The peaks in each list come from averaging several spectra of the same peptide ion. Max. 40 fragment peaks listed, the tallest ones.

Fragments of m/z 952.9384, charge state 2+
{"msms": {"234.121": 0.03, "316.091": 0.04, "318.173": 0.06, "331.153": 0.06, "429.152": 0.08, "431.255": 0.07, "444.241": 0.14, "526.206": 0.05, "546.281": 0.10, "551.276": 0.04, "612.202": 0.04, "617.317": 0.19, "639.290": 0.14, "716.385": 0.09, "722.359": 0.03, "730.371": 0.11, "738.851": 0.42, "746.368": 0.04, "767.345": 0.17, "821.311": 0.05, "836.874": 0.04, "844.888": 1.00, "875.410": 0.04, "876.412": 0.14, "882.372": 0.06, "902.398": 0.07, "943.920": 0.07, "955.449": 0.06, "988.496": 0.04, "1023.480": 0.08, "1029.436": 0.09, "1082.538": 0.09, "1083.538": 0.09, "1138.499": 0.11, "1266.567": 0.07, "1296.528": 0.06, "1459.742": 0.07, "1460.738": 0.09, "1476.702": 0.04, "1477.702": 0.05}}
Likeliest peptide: TDPDPLQDFC(cam)VADLNGK
Posterior probability: 99%
Runners-up: none close
Modified residues: carbamidomethylation on C10 | Calculated mass: 1903.8622 Da | Backbone bonds with an ion: 13 of 16 | Order taken from the database: P3-D4, N15-K17
Ion assignments:
318.17 → y3
429.15 → b4
431.26 → y4
526.21 → b5
546.28 → y5
551.28 → PDPLQ internal
617.32 → y6
639.29 → b6
716.39 → y7
738.85 → y13^2
767.35 → b7
844.89 → y15^2
876.41 → y8
882.37 → b8
902.40 → y16^2
943.92 → p-H2O^2
1023.48 → y9
1029.44 → b9
1138.50 → y10
1266.57 → y11
1476.70 → y13
1477.70 → y13 isotope

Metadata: Organism: Zea mays. Fragmentation = CID.